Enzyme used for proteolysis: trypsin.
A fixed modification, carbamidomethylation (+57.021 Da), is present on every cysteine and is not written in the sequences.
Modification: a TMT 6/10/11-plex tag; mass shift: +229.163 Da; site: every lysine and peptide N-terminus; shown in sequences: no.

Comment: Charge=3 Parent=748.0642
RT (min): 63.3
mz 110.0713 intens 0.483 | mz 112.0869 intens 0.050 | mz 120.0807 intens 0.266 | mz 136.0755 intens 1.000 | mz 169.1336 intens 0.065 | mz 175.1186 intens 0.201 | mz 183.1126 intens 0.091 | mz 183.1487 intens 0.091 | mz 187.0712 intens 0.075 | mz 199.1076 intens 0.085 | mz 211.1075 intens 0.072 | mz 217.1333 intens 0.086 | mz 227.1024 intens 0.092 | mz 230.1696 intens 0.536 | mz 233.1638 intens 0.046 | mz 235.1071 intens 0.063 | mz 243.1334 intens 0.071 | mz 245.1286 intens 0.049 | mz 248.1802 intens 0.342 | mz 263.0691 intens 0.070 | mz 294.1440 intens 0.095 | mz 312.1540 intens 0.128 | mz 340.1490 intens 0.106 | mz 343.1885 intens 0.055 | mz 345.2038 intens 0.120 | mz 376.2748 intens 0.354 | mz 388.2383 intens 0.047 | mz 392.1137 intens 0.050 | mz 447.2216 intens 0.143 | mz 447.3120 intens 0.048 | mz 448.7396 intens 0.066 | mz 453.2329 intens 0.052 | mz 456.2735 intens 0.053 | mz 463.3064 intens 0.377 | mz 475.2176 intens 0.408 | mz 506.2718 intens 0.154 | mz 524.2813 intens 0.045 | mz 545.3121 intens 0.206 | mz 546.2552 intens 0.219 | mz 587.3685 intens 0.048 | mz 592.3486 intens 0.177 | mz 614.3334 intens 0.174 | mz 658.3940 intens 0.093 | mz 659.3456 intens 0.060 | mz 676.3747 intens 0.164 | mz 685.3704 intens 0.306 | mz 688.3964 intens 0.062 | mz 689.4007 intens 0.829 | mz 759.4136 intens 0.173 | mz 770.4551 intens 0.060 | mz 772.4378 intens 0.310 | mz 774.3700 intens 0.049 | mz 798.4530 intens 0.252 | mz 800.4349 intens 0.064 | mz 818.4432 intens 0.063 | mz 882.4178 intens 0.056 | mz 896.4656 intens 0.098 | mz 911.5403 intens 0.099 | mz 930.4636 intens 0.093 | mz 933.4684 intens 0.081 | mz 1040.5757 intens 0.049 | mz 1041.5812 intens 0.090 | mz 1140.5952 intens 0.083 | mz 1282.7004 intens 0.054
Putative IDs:
#1 TGPEAILELEHM[Oxidation]GLPFSR (prob. 99%)
Theoretical neutral mass: 2241.1666 Da | Mass error: +1.8 ppm | Matched intensity: 32% | Bonds covered: 10 of 17 | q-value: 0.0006 | Observed mass: 2241.171 Da | Residues whose order the peaks leave open: T1-G2, P3-E4, L9-E10, H11-M12, G13-L14, P15-S17
Peak identities: 230.1696 intact tag | 110.0713 immonium H | 685.3704 b5 | 120.0807 immonium F | 798.4530 b6 | 175.1186 y1 | 614.3334 b4 | 759.4136 y7-CH4SO | 676.3747 y6 | 506.2718 y4 | 911.5403 b7 | 896.4656 y8-CH4SO | 659.3456 y6-NH3 | 770.4551 a6 | 1282.7004 b10 | 112.0869 immonium R-NH3 | 1040.5757 b8 | 388.2383 b2
Probably mixed in: SLDINPFSPIGVDEQQVR, charge 3, m/z 748.40; its peaks: 545.3121 b3 | 658.3940 b4 | 772.4378 b5 | 774.3700 y6 | 930.4636 y8 | 1140.5952 y10